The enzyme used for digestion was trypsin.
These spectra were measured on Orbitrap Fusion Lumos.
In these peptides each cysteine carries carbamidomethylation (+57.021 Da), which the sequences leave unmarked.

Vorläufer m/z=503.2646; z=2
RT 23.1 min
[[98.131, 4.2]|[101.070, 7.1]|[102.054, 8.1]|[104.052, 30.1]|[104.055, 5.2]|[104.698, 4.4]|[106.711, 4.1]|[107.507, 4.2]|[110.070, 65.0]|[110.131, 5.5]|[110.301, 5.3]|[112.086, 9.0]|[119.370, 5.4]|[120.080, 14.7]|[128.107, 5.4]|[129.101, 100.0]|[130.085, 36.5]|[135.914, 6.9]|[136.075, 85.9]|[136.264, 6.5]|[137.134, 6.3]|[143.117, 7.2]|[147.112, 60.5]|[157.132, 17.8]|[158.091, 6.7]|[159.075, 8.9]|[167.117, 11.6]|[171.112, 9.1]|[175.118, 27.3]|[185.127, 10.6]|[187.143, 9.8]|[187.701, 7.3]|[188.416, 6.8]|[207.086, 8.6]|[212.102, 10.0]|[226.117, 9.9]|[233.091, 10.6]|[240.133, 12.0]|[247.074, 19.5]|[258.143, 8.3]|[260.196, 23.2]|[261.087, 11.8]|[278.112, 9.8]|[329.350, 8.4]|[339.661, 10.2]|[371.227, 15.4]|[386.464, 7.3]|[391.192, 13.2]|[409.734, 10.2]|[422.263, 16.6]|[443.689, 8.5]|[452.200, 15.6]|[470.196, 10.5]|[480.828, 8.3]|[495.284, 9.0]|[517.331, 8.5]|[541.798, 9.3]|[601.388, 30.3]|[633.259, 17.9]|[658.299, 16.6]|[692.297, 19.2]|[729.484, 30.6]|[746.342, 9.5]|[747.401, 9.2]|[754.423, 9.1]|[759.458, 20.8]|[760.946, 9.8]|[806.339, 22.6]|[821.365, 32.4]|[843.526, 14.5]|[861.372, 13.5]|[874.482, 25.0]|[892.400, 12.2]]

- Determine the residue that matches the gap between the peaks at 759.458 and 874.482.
  The separation is 115.024, consistent with aspartate (D) at residue mass 115.027.

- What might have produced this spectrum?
  MDEIEKIK - fairly high, 95%

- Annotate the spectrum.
  - 129.101: y1-18
- 147.112: y1
- 130.085: y1-17
- 104.052: imm(M)
- 874.482: y7
- 260.196: y2
- 759.458: y6
- 247.074: b2
- 371.227: y6-18(2+)
- 746.342: b6
- 517.331: y4
- 102.054: imm(E)
Likely also present: YNKVEIIK [z=2] - b2 278.112, y5 601.388, y6 729.484, b6 747.401, y7 843.526